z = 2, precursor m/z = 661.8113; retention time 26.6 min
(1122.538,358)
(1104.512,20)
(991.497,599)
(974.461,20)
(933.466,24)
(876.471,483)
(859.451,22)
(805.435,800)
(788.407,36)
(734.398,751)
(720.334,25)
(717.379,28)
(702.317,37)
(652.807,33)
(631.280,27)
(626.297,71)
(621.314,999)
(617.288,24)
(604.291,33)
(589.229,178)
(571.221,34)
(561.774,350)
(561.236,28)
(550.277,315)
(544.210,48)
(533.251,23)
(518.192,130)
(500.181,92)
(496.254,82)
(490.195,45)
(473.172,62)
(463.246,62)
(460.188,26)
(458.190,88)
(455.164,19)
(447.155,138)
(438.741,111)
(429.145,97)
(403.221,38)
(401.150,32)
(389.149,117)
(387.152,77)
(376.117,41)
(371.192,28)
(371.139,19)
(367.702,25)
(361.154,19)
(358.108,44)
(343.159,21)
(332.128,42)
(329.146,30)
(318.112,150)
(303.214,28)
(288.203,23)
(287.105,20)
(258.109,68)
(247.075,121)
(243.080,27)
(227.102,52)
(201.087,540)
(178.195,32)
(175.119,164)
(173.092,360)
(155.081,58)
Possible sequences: {"AEMDAAIASC[Carbamidomethyl]KR": "99%"}
Molecular formula: C52H91N17O19S2; Mass error: -2.9 ppm; Matched intensity: 91%; Bond coverage: 11 of 11; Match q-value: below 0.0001; Observed mass: 1321.608 Da
Ions assigned: 173.092 a2, 175.119 y1, 201.087 b2, 247.075 MD internal, 258.109 DAA internal, 303.214 y2, 318.112 MDA internal, 332.128 b3, 358.108 EMD-H2O internal, 367.702 y6++, 371.192 DAAI internal, 376.117 EMD internal, 389.149 MDAA internal, 403.221 y7++, 429.145 b4-H2O, 438.741 y8++, 447.155 b4, 463.246 y3, 490.195 a5, 496.254 y9++, 500.181 b5-H2O, 518.192 b5, 533.251 y4-NH3, 550.277 y4, 561.236 a6, 561.774 y10++, 571.221 b6-H2O, 589.229 b6, 604.291 y5-NH3, 617.288 y11-H2O++, 621.314 y5, 626.297 y11++, 652.807 p-H2O++, 702.317 b7, 734.398 y6, 788.407 y7-NH3, 805.435 y7, 859.451 y8-NH3, 876.471 y8, 991.497 y9, 1122.538 y10

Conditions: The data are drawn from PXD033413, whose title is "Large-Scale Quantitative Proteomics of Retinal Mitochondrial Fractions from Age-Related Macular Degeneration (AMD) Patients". Derived from Homo sapiens. Enzyme used for proteolysis: trypsin. Instrument used: Orbitrap Fusion Lumos.